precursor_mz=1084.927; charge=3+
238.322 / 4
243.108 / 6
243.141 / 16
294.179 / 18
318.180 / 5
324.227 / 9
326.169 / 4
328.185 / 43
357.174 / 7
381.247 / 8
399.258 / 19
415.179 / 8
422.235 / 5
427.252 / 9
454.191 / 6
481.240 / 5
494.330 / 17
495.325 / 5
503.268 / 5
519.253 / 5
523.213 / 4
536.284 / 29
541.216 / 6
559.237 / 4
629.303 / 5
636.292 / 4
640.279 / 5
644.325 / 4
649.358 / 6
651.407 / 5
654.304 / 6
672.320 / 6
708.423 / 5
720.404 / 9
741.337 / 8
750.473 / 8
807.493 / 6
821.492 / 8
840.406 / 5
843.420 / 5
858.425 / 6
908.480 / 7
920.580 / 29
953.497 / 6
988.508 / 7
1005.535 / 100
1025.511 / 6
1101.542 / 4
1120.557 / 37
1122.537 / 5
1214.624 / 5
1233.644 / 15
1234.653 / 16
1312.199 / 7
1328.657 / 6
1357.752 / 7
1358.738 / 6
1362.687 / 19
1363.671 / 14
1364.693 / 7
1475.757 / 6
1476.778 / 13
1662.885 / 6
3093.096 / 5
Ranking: {"LVDVPLIGIPTTDGSLSVLEIDPSTAINQFK": "firm"}
Elemental formula: C147H242N34O48 | Explained intensity: 68% | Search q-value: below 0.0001 | Protein match: AAA+ ATPase domain-containing protein (PTTT1_LOCUS27488, A0A8J9T7K3) | Protein's organism: Phaeodactylum tricornutum | Measured neutral mass: 3251.759 Da
Annotation:
238.322 / 4 = ?
243.108 / 6 = int NQ
243.141 / 16 = ?
294.179 / 18 = y(2)
318.180 / 5 = ?
324.227 / 9 = int PLI
326.169 / 4 = int IDP
328.185 / 43 = b(3)
357.174 / 7 = int PSTA
381.247 / 8 = int PLIG
399.258 / 19 = a(4)
415.179 / 8 = int PTTD
422.235 / 5 = y(3)
427.252 / 9 = b(4)
454.191 / 6 = ?
481.240 / 5 = ?
494.330 / 17 = int PLIGI
495.325 / 5 = ?
503.268 / 5 = y(9)^2
519.253 / 5 = y(4)-NH3
523.213 / 4 = ?
536.284 / 29 = y(4)
541.216 / 6 = ?
559.237 / 4 = int PTTDGS
629.303 / 5 = ?
636.292 / 4 = ?
640.279 / 5 = ?
644.325 / 4 = ?
649.358 / 6 = y(5)
651.407 / 5 = ?
654.304 / 6 = ?
672.320 / 6 = ?
708.423 / 5 = ?
720.404 / 9 = y(6)
741.337 / 8 = ?
750.473 / 8 = b(7)
807.493 / 6 = b(8)
821.492 / 8 = ?
840.406 / 5 = ?
843.420 / 5 = ?
858.425 / 6 = ?
908.480 / 7 = y(8)
920.580 / 29 = b(9)
953.497 / 6 = ?
988.508 / 7 = y(9)-NH3
1005.535 / 100 = y(9)
1025.511 / 6 = ?
1101.542 / 4 = ?
1120.557 / 37 = y(10)
1122.537 / 5 = ?
1214.624 / 5 = y(23)-H2O^2
1233.644 / 15 = y(11)
1234.653 / 16 = y(11) isotope
1312.199 / 7 = ?
1328.657 / 6 = ?
1357.752 / 7 = ?
1358.738 / 6 = ?
1362.687 / 19 = y(12)
1363.671 / 14 = ?
1364.693 / 7 = ?
1475.757 / 6 = y(13)
1476.778 / 13 = ?
1662.885 / 6 = ?
3093.096 / 5 = ?

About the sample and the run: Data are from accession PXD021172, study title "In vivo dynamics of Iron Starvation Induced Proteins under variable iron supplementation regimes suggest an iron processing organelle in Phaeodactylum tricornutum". The sample analysed here came from Phaeodactylum tricornutum. Peptides were generated by digestion with trypsin. Instrument | Q Exactive Plus.